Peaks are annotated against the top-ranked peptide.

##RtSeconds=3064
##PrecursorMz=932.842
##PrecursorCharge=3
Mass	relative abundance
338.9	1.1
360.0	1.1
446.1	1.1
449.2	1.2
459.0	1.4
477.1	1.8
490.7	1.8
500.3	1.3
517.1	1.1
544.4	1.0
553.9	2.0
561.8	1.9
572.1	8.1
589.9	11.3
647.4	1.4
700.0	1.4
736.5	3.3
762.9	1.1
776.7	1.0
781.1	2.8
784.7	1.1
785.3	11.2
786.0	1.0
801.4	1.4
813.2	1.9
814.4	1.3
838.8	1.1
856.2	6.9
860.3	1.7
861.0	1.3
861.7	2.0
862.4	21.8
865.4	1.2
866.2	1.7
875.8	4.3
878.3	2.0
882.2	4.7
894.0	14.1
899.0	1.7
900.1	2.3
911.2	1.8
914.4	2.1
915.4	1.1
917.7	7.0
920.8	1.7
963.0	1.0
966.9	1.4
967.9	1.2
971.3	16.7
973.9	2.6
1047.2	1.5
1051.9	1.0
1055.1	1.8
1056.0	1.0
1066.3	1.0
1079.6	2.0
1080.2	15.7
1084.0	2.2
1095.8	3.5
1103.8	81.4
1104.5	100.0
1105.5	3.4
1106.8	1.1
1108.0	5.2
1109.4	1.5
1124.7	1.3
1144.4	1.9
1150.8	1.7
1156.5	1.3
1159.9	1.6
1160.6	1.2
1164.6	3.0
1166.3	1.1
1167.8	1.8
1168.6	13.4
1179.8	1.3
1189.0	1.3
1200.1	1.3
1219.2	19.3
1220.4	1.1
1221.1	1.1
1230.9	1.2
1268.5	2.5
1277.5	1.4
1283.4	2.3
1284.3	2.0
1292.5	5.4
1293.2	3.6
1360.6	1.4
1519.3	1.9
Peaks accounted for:
y11: 1164.6
y17^2: 917.7
y20^2 +PYL: 1104.5
y20^3: 736.5
y21^2 +E: 1168.6
y22^2 +T: 1219.2
y23^2 +F: 1292.5
y23^3: 862.4
y24^3 +L: 900.1
y24-H2O^3: 894.0
First choice: VLFTEPYLNNSQIIVTMADSAIKTK
Assignment confidence: confident
Not ruled out: -
Elemental formula: C126H206N30O39S | Calculated monoisotopic mass: 2795.4779 Da | Bonds covered: 7 of 24 | From protein: Amino acid ABC transporter substrate-binding protein (PAAT family) (C8U37_101157, A0A2T5IR72) | Protein positions: 115-139 | Order not shown by the fragments: P6-L8, N9-I14, V15-K25

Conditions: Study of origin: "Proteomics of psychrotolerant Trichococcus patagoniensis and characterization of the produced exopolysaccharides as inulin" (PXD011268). This one is from Trichococcus patagoniensis. Recorded for this sample: strain: DSM 18806T; material: cells; treatment: growth at 0 °C; extract: French press lysate, in-gel tryptic digest; fraction: gel slice c. The digesting enzyme was trypsin. Acquisition: CID on LTQ Orbitrap. MS2 resolution: low (0.5 m/z tolerance).